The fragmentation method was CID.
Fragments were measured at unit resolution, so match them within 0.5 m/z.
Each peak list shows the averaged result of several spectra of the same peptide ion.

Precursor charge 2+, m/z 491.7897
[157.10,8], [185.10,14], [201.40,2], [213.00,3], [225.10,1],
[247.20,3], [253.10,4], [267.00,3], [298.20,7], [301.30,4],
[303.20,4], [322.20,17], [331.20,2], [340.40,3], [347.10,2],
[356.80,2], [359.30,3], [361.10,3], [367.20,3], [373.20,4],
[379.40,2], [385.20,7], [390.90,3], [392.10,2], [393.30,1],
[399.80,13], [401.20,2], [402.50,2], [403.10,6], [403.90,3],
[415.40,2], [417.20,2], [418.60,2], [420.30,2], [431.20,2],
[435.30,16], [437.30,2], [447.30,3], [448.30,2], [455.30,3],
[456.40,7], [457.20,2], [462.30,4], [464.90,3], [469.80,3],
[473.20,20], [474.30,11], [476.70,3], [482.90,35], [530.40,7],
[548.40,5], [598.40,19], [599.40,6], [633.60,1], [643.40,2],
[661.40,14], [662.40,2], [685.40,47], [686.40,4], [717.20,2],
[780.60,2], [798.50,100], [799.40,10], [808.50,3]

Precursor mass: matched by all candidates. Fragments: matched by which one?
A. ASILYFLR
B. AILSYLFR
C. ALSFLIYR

Pick B, AILSYLFR. Matches (b and y ions) = 6 for A, 13 for B and 5 for C.

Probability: 99%
Fragment annotation: y1-H2O or a2 = 157.10; b2 = 185.10; b3 = 298.20; y2 = 322.20; b4-H2O = 367.20; b4 = 385.20; y6(2+) = 399.80; y3 = 435.30; precursor-H2O(2+) = 482.90; b5-H2O = 530.40; b5 = 548.40; y4 = 598.40; y4+i = 599.40; b6-H2O = 643.40; b6 = 661.40; b6+i = 662.40; y5 = 685.40; y5+i = 686.40; y6 = 798.50; y6+i = 799.40; b7 = 808.50